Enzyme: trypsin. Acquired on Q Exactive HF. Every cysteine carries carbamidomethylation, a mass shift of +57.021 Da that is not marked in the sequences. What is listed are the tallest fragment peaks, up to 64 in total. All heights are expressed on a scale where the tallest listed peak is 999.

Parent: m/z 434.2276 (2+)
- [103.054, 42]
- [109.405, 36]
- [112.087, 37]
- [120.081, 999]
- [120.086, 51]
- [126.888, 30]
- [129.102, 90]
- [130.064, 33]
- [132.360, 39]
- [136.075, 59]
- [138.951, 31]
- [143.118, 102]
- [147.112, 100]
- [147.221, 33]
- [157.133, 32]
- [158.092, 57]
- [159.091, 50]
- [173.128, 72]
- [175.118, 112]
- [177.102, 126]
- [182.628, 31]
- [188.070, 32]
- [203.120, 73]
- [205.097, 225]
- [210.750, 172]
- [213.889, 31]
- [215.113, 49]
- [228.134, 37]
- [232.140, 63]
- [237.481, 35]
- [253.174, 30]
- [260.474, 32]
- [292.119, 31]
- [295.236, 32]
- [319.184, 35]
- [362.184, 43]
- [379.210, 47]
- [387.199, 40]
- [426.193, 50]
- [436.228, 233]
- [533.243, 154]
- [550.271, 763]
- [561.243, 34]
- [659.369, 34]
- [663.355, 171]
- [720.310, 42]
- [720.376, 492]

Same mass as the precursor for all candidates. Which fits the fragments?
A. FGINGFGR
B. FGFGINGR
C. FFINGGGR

Choose A, FGINGFGR.

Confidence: 99%
Fragment matches:
m/z 112.087: imm R-NH3
m/z 120.081: imm F
m/z 158.092: y1-NH3
m/z 175.118: y1
m/z 177.102: a2
m/z 205.097: b2
m/z 215.113: y2-NH3
m/z 228.134: int(IN)
m/z 232.140: y2
m/z 362.184: y3-NH3
m/z 379.210: y3
m/z 436.228: y4
m/z 533.243: y5-NH3
m/z 550.271: y5
m/z 663.355: y6
m/z 720.376: y7